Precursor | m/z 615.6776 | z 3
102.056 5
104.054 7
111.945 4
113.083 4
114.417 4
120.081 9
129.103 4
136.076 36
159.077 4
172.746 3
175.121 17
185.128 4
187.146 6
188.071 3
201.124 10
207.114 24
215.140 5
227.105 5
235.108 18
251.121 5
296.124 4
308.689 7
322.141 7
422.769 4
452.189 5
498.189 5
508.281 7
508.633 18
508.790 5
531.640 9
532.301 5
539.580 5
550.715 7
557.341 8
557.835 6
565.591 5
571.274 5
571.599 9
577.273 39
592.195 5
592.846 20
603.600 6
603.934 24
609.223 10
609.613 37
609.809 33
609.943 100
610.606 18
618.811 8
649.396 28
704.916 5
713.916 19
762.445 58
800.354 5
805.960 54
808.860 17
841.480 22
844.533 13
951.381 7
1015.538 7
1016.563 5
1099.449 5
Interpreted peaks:
102.056  imm. E
104.054  imm. M
136.076  imm. Y
175.121  y1+
207.114  a2+
235.108  b2+
322.141  b3+
508.633  y14+++
557.341  y10++
592.846  y11++
649.396  y12++
704.916  y13-H2O++
713.916  y13++
762.445  y14++
805.960  y15++
841.480  y16++
Best candidate: YASPELASALRLPGMIR (99%)
Elemental formula: C82H137N23O23S
Share of listed intensity explained: 41%
Backbone bonds with an ion: 8 of 16
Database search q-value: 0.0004
Measured neutral mass: 1844.011 Da
Order taken from the database: S8-I16

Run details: The sample analysed here came from Desulfofundulus sp. TPOSR. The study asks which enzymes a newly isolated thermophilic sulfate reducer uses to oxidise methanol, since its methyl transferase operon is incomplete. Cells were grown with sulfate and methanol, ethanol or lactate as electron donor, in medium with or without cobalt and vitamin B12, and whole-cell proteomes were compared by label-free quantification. Experimental condition: strain: TPOSR (DSM 110707); genome: GCF_011393055.1; material: cells; treatment: lactate (20 mM) as electron donor; time: mid-exponential phase. The protein sample was treated with trypsin for digestion. Data were collected with HCD fragmentation on Orbitrap Exploris 480.